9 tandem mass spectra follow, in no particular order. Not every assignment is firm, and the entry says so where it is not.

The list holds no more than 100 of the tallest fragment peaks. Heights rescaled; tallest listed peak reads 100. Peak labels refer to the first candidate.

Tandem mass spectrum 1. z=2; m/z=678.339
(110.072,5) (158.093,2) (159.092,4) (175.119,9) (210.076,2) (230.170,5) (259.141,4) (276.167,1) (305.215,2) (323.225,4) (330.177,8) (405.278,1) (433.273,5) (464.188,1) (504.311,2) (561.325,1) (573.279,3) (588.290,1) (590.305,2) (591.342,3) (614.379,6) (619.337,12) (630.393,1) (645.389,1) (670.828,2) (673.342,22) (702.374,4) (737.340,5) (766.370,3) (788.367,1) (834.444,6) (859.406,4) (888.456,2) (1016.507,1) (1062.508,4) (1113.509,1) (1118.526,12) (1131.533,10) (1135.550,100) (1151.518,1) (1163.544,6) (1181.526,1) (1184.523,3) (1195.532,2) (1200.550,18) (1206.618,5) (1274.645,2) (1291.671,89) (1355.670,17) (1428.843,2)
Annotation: {"158.093": "y1-17", "159.092": "imm(W)", "175.119": "y1", "259.141": "y2-17", "276.167": "y2", "305.215": "whole tag", "405.278": "a1", "433.273": "b1", "504.311": "b2", "573.279": "y4-17", "590.305": "y4", "591.342": "a3", "619.337": "b3", "673.342": "y5-64", "702.374": "b4-64", "737.340": "y5", "766.370": "b4", "788.367": "y6-64", "859.406": "y7-64", "888.456": "b5-64", "1016.507": "b6-64", "1062.508": "b6-18", "1163.544": "b7-18", "1355.670": "parent"}
Ranking:
* [TMTpro]-QADM[Oxidation]WQTR (confidence 0.95)
Calculated mass: 1354.6624 Da
Bond coverage: 6 of 7
Protein: Transmembrane protein 65 (TMEM65, A0A9F5IYZ3)

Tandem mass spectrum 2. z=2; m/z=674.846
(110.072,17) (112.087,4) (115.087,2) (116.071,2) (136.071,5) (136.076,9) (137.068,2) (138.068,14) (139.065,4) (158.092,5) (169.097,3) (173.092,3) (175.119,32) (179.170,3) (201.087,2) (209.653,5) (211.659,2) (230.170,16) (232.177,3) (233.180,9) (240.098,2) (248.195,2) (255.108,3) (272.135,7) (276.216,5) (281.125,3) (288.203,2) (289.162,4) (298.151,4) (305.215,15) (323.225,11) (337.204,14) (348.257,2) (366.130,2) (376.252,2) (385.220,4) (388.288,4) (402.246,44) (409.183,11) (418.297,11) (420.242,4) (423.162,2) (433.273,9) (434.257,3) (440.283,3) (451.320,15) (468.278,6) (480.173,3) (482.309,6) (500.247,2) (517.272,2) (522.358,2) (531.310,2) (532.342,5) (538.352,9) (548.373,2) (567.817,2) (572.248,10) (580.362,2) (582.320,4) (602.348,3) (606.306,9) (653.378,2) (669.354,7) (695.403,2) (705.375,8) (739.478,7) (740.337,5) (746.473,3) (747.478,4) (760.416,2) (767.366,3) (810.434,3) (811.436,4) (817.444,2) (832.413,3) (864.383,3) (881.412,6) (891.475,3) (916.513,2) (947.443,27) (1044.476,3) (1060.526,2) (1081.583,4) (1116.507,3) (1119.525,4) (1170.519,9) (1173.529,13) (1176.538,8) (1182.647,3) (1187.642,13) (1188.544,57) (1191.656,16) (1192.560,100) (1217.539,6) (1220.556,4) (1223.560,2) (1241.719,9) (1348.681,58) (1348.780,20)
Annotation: {"112.087": "imm(R-17)", "136.076": "imm(Y)", "158.092": "y1-17", "175.119": "y1", "272.135": "y2-17", "289.162": "y2", "305.215": "whole tag", "366.130": "int. SYD", "385.220": "y3-17", "402.246": "y3", "440.283": "a1", "468.278": "b1", "480.173": "int. NSYD", "500.247": "y4-17", "517.272": "y4", "582.320": "b2", "669.354": "b3", "767.366": "y6", "832.413": "b4", "864.383": "y7-17", "881.412": "y7", "947.443": "b5", "1060.526": "b6", "1348.681": "parent"}
Ranking:
* [TMTpro]-YNSYDINR (confidence 0.95)
Calculated mass: 1347.6744 Da
Bond coverage: 7 of 7
Protein: DENN domain-containing protein 5B isoform X1 (DENND5B, A0A9F3QU71)

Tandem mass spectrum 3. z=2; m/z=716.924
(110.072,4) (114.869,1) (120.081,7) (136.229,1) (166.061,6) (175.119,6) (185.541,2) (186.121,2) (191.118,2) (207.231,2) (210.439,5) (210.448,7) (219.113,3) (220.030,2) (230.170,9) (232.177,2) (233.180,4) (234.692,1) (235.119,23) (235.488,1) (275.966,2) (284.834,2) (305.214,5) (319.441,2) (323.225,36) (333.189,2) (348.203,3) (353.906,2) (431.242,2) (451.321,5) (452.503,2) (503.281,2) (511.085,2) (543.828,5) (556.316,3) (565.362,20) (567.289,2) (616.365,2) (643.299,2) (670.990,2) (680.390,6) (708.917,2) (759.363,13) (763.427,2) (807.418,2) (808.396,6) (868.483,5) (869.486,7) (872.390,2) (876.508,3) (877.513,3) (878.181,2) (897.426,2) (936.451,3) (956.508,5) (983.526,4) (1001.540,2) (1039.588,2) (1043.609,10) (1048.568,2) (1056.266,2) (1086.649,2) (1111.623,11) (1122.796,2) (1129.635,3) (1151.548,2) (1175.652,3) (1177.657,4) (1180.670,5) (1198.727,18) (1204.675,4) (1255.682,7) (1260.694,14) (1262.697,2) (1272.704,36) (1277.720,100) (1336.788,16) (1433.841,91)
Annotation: none
Ranking: unidentified

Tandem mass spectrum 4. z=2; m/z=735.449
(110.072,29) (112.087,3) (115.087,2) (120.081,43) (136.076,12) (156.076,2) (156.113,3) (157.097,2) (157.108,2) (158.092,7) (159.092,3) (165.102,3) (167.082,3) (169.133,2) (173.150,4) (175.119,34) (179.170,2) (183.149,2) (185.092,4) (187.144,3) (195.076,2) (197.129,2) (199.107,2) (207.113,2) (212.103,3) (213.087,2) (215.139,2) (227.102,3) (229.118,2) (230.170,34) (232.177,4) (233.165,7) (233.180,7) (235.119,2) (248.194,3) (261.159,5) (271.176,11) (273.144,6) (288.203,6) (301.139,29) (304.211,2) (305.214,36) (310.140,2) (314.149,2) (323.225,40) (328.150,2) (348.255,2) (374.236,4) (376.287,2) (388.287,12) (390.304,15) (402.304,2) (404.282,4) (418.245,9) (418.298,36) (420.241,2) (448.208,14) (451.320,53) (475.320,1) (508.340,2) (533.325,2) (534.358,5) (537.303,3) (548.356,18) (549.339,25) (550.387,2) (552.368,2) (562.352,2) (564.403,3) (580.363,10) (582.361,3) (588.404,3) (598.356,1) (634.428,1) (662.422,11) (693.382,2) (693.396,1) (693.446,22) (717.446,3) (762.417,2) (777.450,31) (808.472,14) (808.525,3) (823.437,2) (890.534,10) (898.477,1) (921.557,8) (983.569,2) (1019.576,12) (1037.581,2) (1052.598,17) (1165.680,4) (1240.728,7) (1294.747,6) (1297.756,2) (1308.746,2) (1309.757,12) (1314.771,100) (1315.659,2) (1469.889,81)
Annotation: {"305.214": "whole tag", "390.304": "a1", "418.298": "b1", "451.320": "y1", "549.339": "b2", "564.403": "y2", "634.428": "a3", "662.422": "b3", "693.446": "y3", "777.450": "b4", "808.472": "y4", "921.557": "y5", "1019.576": "b6", "1052.598": "y6", "1469.889": "parent"}
Ranking:
* [TMTpro]-LMIDEIK[TMTpro] (confidence 0.90)
Calculated mass: 1468.8820 Da
Bond coverage: 6 of 6
Protein: N-alpha-acetyltransferase 16, NatA auxiliary subunit (NAA16, A0A9F2R8W4)

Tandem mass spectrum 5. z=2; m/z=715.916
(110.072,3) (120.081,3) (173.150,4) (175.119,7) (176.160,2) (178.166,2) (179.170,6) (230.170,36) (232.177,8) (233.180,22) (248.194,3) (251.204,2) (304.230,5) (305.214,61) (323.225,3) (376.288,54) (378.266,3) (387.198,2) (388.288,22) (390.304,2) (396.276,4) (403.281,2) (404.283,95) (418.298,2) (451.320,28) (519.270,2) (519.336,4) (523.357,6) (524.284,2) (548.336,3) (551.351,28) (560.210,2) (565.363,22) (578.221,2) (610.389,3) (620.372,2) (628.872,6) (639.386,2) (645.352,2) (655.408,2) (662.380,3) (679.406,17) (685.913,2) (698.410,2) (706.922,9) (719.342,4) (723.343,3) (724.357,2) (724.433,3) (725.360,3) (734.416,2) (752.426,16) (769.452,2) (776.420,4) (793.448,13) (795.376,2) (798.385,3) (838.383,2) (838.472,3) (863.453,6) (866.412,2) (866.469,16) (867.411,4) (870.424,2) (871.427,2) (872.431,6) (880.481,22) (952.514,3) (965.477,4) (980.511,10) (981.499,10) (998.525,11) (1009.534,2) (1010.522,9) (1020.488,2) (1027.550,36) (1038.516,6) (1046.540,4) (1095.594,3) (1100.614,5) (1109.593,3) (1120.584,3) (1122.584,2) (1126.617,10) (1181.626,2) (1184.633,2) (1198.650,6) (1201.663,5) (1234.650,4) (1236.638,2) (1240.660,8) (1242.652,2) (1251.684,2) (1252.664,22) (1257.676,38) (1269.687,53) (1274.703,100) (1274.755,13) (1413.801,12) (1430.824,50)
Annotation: none
Ranking: unidentified

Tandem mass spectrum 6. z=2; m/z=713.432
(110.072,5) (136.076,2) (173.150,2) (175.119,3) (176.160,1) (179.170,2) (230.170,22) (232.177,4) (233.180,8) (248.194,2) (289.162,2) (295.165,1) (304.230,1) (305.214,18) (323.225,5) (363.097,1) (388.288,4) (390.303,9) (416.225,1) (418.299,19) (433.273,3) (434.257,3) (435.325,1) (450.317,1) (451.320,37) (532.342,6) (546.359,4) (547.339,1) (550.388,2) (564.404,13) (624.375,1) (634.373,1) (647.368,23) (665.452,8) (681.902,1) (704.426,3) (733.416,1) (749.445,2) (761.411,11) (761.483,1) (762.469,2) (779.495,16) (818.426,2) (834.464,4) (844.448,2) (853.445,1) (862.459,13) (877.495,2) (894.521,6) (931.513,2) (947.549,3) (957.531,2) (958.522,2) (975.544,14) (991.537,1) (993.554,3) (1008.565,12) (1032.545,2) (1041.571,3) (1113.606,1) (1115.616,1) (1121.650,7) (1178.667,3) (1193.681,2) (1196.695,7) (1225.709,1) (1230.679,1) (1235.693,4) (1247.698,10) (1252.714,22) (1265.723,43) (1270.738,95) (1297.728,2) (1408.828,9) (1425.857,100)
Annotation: {"305.214": "whole tag", "390.303": "a1", "418.299": "b1", "451.320": "y1", "532.342": "b2", "564.404": "y2", "647.368": "b3", "665.452": "y3", "704.426": "parent-18^2+", "733.416": "a4", "761.411": "b4", "761.483": "y4-18", "762.469": "y4-17", "779.495": "y4", "834.464": "a5", "844.448": "b5-18", "862.459": "b5", "877.495": "y5-17", "894.521": "y5", "947.549": "a6", "957.531": "b6-18", "958.522": "b6-17", "975.544": "b6", "991.537": "y6-17", "1008.565": "y6", "1425.857": "parent"}
Ranking:
* [TMTpro]-LNDNTLK[TMTpro] (confidence 0.95)
Calculated mass: 1424.8484 Da
Bond coverage: 6 of 6
Protein: U5 small nuclear ribonucleoprotein 200 kDa helicase (SNRNP200, A0A9F5IMA1)

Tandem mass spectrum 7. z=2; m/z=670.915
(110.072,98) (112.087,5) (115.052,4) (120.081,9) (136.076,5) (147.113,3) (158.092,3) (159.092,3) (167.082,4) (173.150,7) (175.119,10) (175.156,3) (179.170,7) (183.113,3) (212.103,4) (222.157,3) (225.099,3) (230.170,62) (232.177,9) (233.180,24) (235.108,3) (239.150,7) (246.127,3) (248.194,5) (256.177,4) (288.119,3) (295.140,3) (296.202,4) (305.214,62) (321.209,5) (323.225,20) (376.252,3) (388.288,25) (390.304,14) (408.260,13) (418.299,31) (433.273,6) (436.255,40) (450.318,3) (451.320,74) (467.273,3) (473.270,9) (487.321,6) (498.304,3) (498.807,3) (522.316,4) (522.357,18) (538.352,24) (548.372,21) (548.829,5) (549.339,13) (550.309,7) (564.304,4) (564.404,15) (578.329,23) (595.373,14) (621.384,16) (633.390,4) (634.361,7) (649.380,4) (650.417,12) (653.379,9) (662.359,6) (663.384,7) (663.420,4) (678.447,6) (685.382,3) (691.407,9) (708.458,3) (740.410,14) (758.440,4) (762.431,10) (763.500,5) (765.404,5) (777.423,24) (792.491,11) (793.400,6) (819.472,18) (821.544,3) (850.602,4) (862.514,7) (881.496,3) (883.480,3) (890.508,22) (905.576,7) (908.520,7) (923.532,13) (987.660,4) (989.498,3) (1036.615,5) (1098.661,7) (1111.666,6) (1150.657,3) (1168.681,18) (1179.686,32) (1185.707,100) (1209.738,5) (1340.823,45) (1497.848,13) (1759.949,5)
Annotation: {"305.214": "whole tag", "408.260": "a1", "436.255": "b1", "451.320": "y1", "522.357": "y2", "549.339": "b2", "633.390": "y3-17", "650.417": "y3", "663.420": "a4", "691.407": "b4", "792.491": "y5", "819.472": "b5", "862.514": "a6", "890.508": "b6", "905.576": "y6", "1340.823": "parent"}
Ranking:
* [TMTpro]-MIAAQAK[TMTpro] (confidence 0.75)

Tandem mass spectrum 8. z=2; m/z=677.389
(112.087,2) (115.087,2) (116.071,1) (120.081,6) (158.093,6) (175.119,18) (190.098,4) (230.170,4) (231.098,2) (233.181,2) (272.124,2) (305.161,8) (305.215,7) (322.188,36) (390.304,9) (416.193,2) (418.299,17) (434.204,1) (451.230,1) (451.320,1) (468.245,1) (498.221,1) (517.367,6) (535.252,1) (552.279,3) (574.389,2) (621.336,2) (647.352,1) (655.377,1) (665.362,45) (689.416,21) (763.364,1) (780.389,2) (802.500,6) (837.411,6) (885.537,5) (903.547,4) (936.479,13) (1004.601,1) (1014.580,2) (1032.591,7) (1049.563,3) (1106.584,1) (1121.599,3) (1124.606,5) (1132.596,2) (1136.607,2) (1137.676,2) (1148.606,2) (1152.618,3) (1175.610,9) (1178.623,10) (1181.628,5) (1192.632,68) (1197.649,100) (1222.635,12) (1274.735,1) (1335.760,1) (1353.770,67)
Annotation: {"112.087": "imm(R-17)", "120.081": "imm(F)", "158.093": "y1-17", "175.119": "y1", "231.098": "int. TE", "272.124": "int. VGD", "305.161": "y2-17", "305.215": "whole tag", "322.188": "y2", "390.304": "a1", "418.299": "b1", "434.204": "y3-17", "451.230": "y3", "517.367": "b2", "535.252": "y4-17", "552.279": "y4", "574.389": "b3", "647.352": "y5-18", "665.362": "y5", "689.416": "b4", "763.364": "y6-17", "780.389": "y6", "802.500": "b5", "837.411": "y7", "885.537": "b6-18", "903.547": "b6", "936.479": "y8", "1004.601": "a7", "1014.580": "b7-18", "1032.591": "b7", "1353.770": "parent"}
Ranking:
* [TMTpro]-IVGDLTEFR (confidence 0.99)
Calculated mass: 1352.7625 Da
Bond coverage: 8 of 8
Protein: Thioredoxin (LOC103050052, A0A9F2NHI8)

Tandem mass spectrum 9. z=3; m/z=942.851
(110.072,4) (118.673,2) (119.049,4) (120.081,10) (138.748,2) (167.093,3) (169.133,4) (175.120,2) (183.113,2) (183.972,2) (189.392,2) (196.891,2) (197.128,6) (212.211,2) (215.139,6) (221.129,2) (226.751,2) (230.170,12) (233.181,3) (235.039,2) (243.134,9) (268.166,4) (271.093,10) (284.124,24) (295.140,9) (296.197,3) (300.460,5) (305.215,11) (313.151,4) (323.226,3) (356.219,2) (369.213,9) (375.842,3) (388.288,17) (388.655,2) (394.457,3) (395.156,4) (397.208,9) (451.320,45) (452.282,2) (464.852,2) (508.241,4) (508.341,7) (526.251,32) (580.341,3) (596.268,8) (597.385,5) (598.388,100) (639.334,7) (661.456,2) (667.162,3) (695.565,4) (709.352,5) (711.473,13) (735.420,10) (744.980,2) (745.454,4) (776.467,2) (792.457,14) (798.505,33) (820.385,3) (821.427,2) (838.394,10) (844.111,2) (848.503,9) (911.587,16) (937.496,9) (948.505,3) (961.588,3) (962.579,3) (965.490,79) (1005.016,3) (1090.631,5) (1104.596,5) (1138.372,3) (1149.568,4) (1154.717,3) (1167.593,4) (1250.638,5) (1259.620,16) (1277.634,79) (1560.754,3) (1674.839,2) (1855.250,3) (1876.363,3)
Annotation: none
Ranking: no confident match

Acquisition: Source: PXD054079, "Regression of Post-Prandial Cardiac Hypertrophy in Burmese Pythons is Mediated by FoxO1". The analysed material came from Python bivittatus. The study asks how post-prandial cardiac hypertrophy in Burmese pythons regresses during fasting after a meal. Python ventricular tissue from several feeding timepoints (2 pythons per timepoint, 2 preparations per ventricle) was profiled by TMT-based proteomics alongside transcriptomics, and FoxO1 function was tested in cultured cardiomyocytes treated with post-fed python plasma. Proteins were cut into peptides with trypsin. Note that the instrument was Q Exactive HF-X. The peak lists were processed by MaxQuant, which moves fragments of known charge to their 1+ m/z.